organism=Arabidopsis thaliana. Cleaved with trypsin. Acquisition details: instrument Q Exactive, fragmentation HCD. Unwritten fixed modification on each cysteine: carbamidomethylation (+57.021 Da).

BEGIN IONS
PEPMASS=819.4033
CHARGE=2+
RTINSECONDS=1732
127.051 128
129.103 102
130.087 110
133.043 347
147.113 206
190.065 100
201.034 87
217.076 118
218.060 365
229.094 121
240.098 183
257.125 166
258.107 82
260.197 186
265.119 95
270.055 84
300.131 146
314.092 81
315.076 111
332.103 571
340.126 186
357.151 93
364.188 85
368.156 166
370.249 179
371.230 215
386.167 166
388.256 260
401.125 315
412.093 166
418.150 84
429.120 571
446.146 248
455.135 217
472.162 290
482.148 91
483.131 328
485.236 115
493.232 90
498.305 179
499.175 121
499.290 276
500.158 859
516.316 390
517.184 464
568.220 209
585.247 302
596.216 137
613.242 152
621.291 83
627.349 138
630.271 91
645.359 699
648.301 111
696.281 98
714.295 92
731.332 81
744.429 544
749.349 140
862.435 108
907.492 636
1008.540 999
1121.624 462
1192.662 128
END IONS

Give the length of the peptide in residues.
Its length is 14 residues.

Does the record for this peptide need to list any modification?
The answer is no.

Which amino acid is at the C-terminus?
K = lysine.

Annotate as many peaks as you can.
y1+ = 147.113; y2+ = 260.197; y3+ = 388.256; y4+ = 516.316; y5+ = 645.359; y6+ = 744.429; y7+ = 907.492; y8+ = 1008.540; y9+ = 1121.624; y10+ = 1192.662; b2+ = 218.060; b3+ = 332.103; b4+ = 446.146; b5+ = 517.184; b6+ = 630.271; y1-H2O+ = 129.103; y1-NH3+ = 130.087; y3-H2O+ = 370.249; y3-NH3+ = 371.230; y4-H2O+ = 498.305; y4-NH3+ = 499.290; y5-H2O+ = 627.349; b3-H2O+ = 314.092; b3-NH3+ = 315.076; b4-NH3+ = 429.120; b5-H2O+ = 499.175; b5-NH3+ = 500.158; b6-NH3+ = 613.242; b7-NH3+ = 714.295; a1+ = 133.043; a2+ = 190.065; a4+ = 418.150; int NN = 229.094; int QQ = 257.125; int TY = 265.119; int NNA = 300.131; int GNNA = 357.151; int TYV = 364.188; int EQQ-H2O = 368.156; int EQQ = 386.167; int VEQQ = 485.236; int TYVE = 493.232

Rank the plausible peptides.
  CGNNALTYVEQQIK (almost certain, 99%)